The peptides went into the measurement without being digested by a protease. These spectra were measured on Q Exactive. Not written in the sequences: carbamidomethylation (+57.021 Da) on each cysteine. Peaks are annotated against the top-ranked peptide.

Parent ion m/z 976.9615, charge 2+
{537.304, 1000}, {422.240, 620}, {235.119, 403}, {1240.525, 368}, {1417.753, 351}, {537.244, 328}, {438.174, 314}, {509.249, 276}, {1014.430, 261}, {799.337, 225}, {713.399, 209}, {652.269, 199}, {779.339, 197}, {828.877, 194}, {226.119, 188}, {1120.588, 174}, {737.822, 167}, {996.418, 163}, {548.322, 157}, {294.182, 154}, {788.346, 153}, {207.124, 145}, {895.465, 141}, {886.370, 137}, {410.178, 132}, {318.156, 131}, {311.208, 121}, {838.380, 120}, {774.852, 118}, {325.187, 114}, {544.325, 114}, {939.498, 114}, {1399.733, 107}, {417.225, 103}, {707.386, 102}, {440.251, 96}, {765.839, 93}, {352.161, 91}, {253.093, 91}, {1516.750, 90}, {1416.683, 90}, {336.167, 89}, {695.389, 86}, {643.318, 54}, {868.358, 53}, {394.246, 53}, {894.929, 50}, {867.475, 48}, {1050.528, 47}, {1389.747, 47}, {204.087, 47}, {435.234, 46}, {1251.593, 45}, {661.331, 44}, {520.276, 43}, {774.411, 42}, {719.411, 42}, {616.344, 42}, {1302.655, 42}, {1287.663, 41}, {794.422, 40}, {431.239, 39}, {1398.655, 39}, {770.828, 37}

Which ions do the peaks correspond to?
* 318.156 = internal PHT-H2O
* 336.167 = internal PHT
* 352.161 = internal DHV
* 410.178 = a4+
* 435.234 = internal PHTV
* 438.174 = b4+
* 509.249 = a5+
* 537.244 = b5+
* 548.322 = internal PHTVL
* 616.344 = y5+
* 652.269 = b6+
* 661.331 = internal PEPHTV
* 695.389 = y6-H2O+
* 713.399 = y6+
* 737.822 = b13++
* 779.339 = b14-H2O++
* 788.346 = b14++
* 799.337 = b7+
* 828.877 = b15-H2O++
* 868.358 = b8-H2O+
* 886.370 = b8+
* 939.498 = y8+
* 996.418 = b9-H2O+
* 1014.430 = b9+
* 1050.528 = y9-NH3+
* 1240.525 = b11+
* 1416.683 = y12+

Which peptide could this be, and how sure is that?
GQDHVDFSQPEPHTVLF, 99%

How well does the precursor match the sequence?
The calculated value is m/z 976.9605, and the resulting error is +1.0 ppm.

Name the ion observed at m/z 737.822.
The signal at m/z 737.822 corresponds to b13++, namely the first 13 residues (GQDHVDFSQPEPH), charge 2+.